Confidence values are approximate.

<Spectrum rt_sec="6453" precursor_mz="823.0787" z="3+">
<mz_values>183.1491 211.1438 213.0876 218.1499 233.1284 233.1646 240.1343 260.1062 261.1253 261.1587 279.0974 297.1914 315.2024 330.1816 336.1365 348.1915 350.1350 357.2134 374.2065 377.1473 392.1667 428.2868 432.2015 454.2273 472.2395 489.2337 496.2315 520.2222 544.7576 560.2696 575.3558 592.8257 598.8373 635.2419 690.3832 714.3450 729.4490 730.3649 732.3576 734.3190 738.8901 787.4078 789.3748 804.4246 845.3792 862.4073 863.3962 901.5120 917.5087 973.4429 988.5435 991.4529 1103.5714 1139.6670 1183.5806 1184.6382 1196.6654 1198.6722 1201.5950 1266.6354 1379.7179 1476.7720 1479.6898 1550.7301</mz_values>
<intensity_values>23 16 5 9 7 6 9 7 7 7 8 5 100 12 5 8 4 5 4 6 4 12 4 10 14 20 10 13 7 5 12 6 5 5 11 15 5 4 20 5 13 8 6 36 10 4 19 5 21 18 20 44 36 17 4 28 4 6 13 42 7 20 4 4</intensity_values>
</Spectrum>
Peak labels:
y2 218.15
y3 315.20
y4 428.29
y5 575.36
y6 690.38
y7 804.42
y8 917.51
y9 988.54
y10 1103.57
y11 1266.64
y12 1379.72
y13 1476.77
y13++ 738.89
b3 357.21
b4 472.24
b6 732.36
b7 863.40
b7++ 432.20
b8 991.45
b8++ 496.23
b9++ 544.76
b10 1201.60
b12 1479.69
b13 1550.73
y3-H2O 297.19
b2-H2O 240.13
b4-H2O 454.23
b6-H2O 714.35
b7-H2O 845.38
b8-H2O 973.44
b10-H2O 1183.58
int(PL-CO) 183.15
int(PL) 211.14
int(DP) 213.09
int(PY-CO) 233.13
int(FL-CO) 233.16
int(MQ) 260.11
int(PY) 261.13
int(FL) 261.16
int(YD) 279.10
int(YDA) 350.14
int(PLY) 374.21
int(NDF) 377.15
int(PYM) 392.17
int(PLYD) 489.23
int(PYMQ) 520.22
int(PLYDA) 560.27
Proposed sequence: EKVDPYMQPLYDALNDFLPAK
Match probability: 99%
Modified residues: none; Elemental formula: C114H171N25O34S; Calculated monoisotopic mass: 2466.2141 Da; Mass error: +0.1 ppm; Share of listed intensity explained: 84%; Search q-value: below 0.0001

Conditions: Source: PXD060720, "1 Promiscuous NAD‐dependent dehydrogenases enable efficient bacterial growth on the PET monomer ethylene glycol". Sample organism: Paracoccus denitrificans SD1. The sample: material: cells. The proteins were cleaved with trypsin. The mass spectrometer used was Orbitrap Exploris 480, with HCD as the fragmentation method.